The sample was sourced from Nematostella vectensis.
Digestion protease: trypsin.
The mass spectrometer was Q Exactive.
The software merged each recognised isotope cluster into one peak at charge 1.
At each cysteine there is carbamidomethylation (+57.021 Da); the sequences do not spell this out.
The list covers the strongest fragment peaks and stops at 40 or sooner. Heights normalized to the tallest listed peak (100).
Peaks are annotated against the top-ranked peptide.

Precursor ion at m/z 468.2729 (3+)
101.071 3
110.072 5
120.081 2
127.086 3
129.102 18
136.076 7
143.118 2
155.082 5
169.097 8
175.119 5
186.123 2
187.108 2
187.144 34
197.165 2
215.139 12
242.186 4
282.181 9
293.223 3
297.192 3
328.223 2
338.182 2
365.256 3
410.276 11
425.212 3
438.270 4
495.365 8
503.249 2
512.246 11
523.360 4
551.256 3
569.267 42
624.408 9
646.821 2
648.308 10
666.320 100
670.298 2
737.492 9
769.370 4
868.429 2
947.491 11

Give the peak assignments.
127.086 [PG-CO internal] | 136.076 [Imm-Y] | 155.082 [PG internal] | 169.097 [PA internal] | 175.119 [y1] | 187.144 [a2] | 215.139 [b2] | 242.186 [LK internal] | 282.181 [PAL internal] | 297.192 [KPA internal] | 328.223 [b3] | 338.182 [y2] | 410.276 [LKPA internal] | 425.212 [y3] | 512.246 [y4] | 551.256 [y5-H2O] | 569.267 [y5] | 624.408 [b6] | 648.308 [y6-H2O] | 666.320 [y6] | 737.492 [b7] | 947.491 [y9]

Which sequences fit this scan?
TLLKPALPGSSYR (99%)

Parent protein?
3-keto-disaccharide hydrolase domain-containing protein (NEMVEDRAFT_v1g246689, A7SQ30), residues 241 to 253.

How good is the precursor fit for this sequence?
The error is -0.8 ppm relative to the theoretical m/z of 468.2733.

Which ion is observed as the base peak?
Peak at m/z 666.320, assigned y6: the last 6 residues (PGSSYR), charge 1+.

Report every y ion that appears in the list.
y1, y2, y3, y4, y5, y6 and y9.